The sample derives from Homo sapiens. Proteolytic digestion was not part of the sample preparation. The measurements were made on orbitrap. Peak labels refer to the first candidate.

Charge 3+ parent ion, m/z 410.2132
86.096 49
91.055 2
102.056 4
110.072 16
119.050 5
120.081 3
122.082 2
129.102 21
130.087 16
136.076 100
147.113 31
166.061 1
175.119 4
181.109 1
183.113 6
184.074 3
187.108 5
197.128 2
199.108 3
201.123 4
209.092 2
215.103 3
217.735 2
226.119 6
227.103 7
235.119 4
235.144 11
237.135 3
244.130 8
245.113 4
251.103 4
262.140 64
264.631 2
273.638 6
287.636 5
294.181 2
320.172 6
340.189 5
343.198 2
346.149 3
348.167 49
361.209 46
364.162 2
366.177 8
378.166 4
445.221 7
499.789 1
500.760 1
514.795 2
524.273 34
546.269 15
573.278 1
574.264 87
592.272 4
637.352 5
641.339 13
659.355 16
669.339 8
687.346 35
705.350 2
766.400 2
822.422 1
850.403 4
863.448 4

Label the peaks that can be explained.
147.11 -> y1 +K | 262.14 -> y2 +D | 361.21 -> y3 +V | 181.11 -> y3^2 | 524.27 -> y4 +Y | 637.35 -> y5 +L | 766.40 -> y6 +E | 863.45 -> y7 +P | 500.76 -> y8^2 +H | 366.18 -> b3 +EVH | 592.27 -> b5 +PE | 705.35 -> b6 +L | 129.10 -> y1-H2O | 130.09 -> y1-NH3 | 244.13 -> y2-H2O | 245.11 -> y2-NH3 | 343.20 -> y3-H2O | 348.17 -> b3-H2O | 445.22 -> b4-H2O | 574.26 -> b5-H2O | 287.64 -> b5-H2O^2 | 687.35 -> b6-H2O | 850.40 -> b7-H2O | 102.06 -> a1 | 201.12 -> a2 | 187.11 -> int VD-CO | 199.11 -> int PE-CO | 209.09 -> int PE-H2O | 215.10 -> int VD | 227.10 -> int PE | 235.12 -> int HP | 237.14 -> int VH | 340.19 -> int PEL | 346.15 -> int HPE-H2O | 364.16 -> int HPE | 378.17 -> int YVD | 86.10 -> imm(L/I) | 110.07 -> imm(H) | 136.08 -> imm(Y)

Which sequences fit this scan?
EVHPELYVDK
Conf.: 0.99

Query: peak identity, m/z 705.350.
You are looking at b6 at m/z 705.350, which corresponds to the first 6 residues (EVHPEL), charge 1+.

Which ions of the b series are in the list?
b3, b5 and b6.

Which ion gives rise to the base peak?
At m/z 136.076: imm(Y), corresponding to the immonium ion of tyrosine.

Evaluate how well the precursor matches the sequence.
Against the calculated m/z of 410.2118, the error is +3.4 ppm.